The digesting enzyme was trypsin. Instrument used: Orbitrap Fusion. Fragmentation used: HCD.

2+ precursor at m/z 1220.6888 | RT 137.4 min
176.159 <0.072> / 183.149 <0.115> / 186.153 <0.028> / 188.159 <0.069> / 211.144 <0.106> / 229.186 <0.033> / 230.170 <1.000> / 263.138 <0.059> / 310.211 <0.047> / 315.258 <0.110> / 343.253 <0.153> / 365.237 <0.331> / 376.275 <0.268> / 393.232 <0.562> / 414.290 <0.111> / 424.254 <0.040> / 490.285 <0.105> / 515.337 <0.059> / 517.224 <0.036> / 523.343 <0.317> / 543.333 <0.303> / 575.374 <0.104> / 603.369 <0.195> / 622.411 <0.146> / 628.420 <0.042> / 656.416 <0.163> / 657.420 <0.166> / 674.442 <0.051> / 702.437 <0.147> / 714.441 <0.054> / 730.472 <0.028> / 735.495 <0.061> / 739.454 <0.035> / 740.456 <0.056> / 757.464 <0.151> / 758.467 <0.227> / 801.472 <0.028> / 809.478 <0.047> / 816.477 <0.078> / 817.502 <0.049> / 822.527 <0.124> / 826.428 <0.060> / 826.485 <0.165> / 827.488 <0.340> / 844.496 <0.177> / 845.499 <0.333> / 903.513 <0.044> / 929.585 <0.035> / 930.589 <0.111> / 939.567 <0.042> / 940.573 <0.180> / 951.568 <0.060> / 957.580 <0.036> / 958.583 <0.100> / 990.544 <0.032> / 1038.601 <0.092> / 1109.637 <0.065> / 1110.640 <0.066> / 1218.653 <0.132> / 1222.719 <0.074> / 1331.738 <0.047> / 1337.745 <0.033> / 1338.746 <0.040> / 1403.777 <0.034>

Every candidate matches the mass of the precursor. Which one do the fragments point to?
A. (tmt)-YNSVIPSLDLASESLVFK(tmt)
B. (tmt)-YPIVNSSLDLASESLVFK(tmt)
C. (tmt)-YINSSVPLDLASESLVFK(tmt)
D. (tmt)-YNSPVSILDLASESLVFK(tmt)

B fits best. Matching b and y ions: 15 for A, 19 for B, 14 for C and 14 for D.

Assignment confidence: near certain, 99%
Peak annotations:
| m/z | ion |
|---|---|
| 230.170 | tag ion |
| 310.211 | int. PIV |
| 365.237 | a1 |
| 376.275 | y1 |
| 393.232 | b1 |
| 424.254 | int. PIVN |
| 490.285 | b2 |
| 523.343 | y2 |
| 575.374 | a3 |
| 603.369 | b3 |
| 622.411 | y3 |
| 674.442 | a4 |
| 702.437 | b4 |
| 735.495 | y4 |
| 816.477 | b5 |
| 822.527 | y5 |
| 903.513 | b6 |
| 951.568 | y6 |
| 990.544 | b7 |
| 1038.601 | y7 |
| 1109.637 | y8 |
| 1110.640 | y8 isotope |
| 1218.653 | b9 |
| 1222.719 | y9 |
| 1331.738 | b10 |
| 1337.745 | y10 |
| 1338.746 | y10 isotope |